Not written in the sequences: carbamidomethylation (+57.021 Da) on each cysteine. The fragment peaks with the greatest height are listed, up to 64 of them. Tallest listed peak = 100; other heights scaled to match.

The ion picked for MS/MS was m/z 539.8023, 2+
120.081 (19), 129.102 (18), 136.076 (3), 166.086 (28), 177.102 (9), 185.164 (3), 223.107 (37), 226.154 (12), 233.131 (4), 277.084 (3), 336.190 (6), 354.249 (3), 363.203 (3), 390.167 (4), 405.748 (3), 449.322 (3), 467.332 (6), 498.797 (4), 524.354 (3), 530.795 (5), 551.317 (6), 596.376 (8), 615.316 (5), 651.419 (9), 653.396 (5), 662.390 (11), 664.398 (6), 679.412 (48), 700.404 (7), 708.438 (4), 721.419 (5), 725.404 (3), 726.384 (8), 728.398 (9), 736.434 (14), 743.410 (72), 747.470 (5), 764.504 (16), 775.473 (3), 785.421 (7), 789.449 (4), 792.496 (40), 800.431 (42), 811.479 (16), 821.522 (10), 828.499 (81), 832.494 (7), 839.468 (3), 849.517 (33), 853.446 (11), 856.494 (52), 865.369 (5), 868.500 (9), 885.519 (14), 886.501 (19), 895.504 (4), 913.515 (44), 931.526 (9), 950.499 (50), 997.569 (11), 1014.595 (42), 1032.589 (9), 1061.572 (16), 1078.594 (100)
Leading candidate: KPKLEM[Oxidation]IGF
ID confidence: 0.99
PTMs: oxidation on M6
Elemental formula: C50H83N11O13S
Theoretical neutral mass: 1077.5893 Da
Precursor mass error: +0.7 ppm
Intensity explained: 69%
Backbone bonds with an ion: 8 of 8
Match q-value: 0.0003
Neutral mass: 1077.590 Da
Stretches of unproven order: none
Peak labels:
120.081: imm F
166.086: y1
223.107: y2
226.154: b2
336.190: y3
354.249: b3
363.203: b6-H2O 2+
390.167: LEM[Oxidation] internal
449.322: b4-H2O
467.332: b4
530.795: parent-H2O 2+
596.376: b5
615.316: PKLEM[Oxidation] internal
679.412: b6-CH4SO
725.404: b6-H2O
726.384: b6-NH3
728.398: PKLEM[Oxidation]I internal
743.410: b6
789.449: y7-CH4SO
792.496: b7-CH4SO
828.499: a7
839.468: b7-NH3
849.517: b8-CH4SO
853.446: y7
856.494: b7
885.519: a8
886.501: y8-CH4SO
895.504: b8-H2O
913.515: b8
950.499: y8
1078.594: parent

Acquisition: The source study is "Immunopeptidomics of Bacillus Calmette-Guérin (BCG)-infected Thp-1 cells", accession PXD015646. Sample conditions: organism: Homo sapiens infected with Mycobacterium bovis BCG; strain: THP-1; material: macrophage-like cells (PMA-differentiated); treatment: infection with BCG-GFP; extract: HLA class I-bound peptides (W6/32 immunoprecipitation); fraction: pooled odd HPLC fractions. The spectra come from peptides that were not subjected to protease digestion. The peptides were measured on Orbitrap Fusion Lumos.